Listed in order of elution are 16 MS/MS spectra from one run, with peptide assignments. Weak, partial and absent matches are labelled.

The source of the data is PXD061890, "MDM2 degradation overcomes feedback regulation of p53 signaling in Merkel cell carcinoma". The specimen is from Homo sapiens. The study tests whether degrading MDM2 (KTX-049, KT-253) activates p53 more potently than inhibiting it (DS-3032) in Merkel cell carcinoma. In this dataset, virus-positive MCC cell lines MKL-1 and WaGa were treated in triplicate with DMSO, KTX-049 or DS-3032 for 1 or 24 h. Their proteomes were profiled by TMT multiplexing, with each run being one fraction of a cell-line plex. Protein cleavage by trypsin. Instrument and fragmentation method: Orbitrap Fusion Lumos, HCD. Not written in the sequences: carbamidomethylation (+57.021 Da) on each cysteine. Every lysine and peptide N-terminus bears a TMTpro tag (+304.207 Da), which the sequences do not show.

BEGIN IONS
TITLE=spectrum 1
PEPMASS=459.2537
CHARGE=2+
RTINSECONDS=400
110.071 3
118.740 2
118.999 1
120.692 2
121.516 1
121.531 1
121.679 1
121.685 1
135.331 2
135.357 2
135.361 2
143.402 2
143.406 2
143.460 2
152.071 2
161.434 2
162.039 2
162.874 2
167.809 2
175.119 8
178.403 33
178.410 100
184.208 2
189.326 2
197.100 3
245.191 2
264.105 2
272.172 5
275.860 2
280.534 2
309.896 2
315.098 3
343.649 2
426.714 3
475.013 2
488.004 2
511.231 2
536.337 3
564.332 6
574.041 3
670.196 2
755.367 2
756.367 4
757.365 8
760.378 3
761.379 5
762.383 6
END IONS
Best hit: unassigned

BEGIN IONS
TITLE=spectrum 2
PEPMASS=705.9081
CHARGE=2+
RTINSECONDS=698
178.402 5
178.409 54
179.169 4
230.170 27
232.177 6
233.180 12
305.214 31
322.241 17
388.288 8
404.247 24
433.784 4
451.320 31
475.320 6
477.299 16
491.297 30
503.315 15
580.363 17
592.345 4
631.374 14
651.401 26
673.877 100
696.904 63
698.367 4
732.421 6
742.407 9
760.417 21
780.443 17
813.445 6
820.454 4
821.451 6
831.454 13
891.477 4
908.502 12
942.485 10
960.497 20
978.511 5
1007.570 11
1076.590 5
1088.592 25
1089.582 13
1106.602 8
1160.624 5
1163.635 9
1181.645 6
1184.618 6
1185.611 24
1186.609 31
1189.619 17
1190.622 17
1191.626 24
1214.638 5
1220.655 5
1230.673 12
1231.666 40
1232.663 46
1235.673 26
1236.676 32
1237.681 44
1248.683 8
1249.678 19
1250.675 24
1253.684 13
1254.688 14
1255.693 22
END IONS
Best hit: no reliable match

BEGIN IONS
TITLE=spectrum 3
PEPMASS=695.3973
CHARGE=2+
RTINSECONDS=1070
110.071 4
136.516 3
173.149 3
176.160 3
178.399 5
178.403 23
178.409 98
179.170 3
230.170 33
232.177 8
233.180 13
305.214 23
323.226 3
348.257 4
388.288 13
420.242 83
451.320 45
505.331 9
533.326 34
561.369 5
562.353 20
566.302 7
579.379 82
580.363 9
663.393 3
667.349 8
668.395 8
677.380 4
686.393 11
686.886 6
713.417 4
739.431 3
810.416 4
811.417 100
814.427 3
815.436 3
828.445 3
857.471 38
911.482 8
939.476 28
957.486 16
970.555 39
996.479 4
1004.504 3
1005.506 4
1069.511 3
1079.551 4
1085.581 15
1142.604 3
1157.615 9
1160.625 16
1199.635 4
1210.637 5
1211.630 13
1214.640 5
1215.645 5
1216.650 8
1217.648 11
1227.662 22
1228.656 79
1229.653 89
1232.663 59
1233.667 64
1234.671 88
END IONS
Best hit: no confident match

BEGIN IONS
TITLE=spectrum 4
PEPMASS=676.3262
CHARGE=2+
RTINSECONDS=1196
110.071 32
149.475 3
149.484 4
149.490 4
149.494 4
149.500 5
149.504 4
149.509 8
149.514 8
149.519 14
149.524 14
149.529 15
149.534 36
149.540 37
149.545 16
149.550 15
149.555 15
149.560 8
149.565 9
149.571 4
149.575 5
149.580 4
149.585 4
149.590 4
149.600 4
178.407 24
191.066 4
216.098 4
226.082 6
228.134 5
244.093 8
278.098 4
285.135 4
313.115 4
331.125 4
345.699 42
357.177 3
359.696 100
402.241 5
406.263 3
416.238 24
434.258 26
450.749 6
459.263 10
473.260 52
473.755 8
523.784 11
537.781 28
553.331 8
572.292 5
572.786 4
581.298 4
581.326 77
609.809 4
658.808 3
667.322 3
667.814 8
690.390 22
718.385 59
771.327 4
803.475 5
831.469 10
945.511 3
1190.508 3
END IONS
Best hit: no confident match

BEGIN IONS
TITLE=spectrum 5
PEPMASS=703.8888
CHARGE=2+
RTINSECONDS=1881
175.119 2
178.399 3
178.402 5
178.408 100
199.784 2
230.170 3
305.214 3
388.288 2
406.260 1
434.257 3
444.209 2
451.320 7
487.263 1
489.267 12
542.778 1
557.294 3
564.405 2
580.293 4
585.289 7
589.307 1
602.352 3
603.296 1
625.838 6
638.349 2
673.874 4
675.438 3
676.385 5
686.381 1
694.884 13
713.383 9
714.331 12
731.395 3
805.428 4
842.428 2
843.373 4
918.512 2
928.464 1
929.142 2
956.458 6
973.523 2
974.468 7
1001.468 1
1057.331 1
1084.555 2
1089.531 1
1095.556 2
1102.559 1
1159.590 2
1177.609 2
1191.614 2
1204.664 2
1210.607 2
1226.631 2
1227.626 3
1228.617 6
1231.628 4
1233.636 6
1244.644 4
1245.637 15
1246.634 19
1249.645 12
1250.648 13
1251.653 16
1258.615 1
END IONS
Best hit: ELEERDRR [45%]
Ion assignments:
175.119: y1
305.214: whole tag
406.260: a1
434.257: b1
487.263: y7++
602.352: y4
676.385: b3
694.884: precursor-H2O++
713.383: y5-H2O
731.395: y5
805.428: b4
842.428: y6-H2O
973.523: y7

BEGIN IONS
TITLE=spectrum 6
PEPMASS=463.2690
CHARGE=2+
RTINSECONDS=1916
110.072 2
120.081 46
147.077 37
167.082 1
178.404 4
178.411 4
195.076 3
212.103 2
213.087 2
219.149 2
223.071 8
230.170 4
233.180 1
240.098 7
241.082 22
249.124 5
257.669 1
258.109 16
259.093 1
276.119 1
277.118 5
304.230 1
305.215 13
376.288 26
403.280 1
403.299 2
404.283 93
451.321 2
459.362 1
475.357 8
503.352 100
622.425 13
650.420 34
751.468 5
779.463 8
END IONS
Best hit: unassigned

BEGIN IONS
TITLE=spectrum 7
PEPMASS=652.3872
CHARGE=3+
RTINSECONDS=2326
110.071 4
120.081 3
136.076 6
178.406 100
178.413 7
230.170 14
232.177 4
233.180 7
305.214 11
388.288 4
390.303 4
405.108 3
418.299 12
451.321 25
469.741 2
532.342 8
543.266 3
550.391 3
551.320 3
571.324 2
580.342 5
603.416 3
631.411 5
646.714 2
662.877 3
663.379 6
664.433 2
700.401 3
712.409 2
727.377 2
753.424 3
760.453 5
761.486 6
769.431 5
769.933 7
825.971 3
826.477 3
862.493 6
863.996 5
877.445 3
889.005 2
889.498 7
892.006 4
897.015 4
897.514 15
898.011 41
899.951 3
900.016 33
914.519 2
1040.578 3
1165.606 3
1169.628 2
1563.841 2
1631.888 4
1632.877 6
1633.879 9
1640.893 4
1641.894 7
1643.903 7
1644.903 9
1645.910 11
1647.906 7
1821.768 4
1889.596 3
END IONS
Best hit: not identified

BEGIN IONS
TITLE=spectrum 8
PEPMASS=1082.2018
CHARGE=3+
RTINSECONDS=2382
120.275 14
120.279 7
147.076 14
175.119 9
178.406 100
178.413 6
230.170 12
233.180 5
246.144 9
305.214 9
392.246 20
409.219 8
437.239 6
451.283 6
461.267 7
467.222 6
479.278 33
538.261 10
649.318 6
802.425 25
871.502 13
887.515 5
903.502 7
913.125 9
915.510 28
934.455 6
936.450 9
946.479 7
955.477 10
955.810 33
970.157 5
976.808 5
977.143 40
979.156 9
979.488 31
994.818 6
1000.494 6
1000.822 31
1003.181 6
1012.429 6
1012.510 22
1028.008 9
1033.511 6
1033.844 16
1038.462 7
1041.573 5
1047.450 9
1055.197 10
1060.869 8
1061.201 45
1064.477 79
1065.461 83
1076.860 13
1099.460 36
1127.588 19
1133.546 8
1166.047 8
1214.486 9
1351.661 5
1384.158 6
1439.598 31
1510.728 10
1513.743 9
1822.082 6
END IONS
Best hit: not identified

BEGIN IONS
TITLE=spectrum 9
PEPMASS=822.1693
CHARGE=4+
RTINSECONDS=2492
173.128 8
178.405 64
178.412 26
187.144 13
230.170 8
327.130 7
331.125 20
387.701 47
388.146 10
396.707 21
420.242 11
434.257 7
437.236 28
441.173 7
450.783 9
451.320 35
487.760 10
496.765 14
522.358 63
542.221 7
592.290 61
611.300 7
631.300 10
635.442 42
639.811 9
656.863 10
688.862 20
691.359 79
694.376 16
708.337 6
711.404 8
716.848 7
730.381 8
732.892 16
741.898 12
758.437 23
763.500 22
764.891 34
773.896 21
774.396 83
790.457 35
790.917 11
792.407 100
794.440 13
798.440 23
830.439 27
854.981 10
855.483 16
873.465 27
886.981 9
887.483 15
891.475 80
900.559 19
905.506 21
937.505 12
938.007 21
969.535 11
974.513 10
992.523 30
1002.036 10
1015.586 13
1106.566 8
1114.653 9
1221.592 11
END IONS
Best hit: unknown

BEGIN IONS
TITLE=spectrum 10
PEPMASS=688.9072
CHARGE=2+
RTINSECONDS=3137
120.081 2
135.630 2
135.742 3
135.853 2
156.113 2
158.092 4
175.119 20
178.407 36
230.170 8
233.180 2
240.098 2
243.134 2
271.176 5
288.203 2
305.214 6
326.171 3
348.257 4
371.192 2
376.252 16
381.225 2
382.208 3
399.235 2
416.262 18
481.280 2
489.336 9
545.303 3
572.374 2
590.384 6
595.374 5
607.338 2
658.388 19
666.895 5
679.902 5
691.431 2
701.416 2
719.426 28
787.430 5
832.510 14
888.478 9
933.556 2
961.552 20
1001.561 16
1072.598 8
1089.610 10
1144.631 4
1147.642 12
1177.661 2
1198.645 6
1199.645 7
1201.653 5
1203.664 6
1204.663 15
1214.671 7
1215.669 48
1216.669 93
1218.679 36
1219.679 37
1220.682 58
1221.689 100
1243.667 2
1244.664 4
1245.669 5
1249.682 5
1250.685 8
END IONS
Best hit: AGRRSEQLR [75%]
Ion assignments:
158.092: y1-NH3
175.119: y1
271.176: y2-NH3
288.203: y2
305.214: whole tag
348.257: a1
376.252: b1
399.235: y3-NH3
416.262: y3
481.280: b6++
545.303: y4
679.902: precursor-H2O++
832.510: b5
933.556: a6
961.552: b6
1001.561: y8
1089.610: b7

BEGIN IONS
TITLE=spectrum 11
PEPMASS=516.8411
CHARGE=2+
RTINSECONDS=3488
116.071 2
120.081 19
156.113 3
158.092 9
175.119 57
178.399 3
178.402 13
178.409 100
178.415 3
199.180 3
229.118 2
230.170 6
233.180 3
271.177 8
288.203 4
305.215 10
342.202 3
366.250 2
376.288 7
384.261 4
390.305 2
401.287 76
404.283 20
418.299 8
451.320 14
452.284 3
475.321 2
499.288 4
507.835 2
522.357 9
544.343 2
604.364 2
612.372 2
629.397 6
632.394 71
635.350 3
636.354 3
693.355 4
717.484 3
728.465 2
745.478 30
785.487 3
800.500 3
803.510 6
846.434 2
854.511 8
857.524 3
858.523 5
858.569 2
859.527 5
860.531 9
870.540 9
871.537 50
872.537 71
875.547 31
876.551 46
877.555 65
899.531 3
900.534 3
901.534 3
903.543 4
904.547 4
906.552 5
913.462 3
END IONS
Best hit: no reliable match

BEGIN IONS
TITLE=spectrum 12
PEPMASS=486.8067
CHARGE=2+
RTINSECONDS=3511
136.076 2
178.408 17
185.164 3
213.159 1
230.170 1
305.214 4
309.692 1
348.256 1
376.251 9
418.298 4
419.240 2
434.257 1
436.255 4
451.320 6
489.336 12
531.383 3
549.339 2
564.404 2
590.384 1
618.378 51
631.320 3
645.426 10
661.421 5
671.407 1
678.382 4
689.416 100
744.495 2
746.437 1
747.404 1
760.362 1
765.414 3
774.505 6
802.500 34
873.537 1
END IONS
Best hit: unassigned

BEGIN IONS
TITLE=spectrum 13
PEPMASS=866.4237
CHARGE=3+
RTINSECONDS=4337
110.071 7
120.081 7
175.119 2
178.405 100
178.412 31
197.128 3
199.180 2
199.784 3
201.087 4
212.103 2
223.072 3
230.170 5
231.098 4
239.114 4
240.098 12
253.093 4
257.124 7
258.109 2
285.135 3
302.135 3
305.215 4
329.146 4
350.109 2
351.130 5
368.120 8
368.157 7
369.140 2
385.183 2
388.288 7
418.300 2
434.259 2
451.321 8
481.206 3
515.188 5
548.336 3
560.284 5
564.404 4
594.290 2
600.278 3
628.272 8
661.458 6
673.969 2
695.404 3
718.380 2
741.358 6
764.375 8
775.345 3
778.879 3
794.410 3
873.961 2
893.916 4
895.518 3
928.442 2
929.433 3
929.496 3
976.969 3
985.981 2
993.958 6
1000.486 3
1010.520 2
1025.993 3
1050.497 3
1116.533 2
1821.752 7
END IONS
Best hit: no reliable match

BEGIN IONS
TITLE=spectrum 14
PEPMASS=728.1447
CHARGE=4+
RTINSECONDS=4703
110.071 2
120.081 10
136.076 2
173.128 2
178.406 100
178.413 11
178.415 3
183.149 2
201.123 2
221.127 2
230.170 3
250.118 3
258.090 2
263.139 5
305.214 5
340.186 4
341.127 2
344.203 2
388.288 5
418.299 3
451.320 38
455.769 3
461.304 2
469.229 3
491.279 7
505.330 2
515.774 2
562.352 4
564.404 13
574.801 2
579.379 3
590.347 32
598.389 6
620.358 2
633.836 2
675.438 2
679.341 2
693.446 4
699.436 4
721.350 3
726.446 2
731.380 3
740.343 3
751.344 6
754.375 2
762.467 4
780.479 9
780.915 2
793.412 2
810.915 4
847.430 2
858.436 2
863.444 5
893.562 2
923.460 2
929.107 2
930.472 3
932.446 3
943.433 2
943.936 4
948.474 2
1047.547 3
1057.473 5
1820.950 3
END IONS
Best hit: not identified

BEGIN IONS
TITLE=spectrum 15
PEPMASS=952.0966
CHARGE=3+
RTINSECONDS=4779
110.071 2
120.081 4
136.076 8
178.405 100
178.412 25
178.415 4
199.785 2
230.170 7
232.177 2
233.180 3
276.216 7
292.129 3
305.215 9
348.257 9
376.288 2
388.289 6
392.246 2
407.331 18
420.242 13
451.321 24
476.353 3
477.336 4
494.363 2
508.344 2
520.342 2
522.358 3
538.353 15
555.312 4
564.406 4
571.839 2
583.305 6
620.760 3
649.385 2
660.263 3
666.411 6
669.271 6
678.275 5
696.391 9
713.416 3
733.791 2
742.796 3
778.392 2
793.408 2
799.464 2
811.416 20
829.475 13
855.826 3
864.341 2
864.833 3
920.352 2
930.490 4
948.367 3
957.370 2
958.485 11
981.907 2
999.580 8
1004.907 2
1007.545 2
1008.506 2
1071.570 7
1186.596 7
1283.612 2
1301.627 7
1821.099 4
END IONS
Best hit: unknown

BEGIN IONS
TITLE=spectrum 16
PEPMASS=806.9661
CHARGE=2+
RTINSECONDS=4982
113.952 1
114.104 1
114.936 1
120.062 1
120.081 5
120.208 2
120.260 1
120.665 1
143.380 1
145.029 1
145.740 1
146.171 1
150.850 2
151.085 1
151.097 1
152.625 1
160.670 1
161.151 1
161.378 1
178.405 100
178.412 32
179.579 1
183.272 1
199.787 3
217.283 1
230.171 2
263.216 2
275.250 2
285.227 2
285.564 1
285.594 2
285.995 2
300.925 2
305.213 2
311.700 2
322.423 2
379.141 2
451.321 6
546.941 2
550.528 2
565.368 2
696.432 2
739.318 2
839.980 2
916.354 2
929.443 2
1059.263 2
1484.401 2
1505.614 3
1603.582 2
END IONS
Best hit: unidentified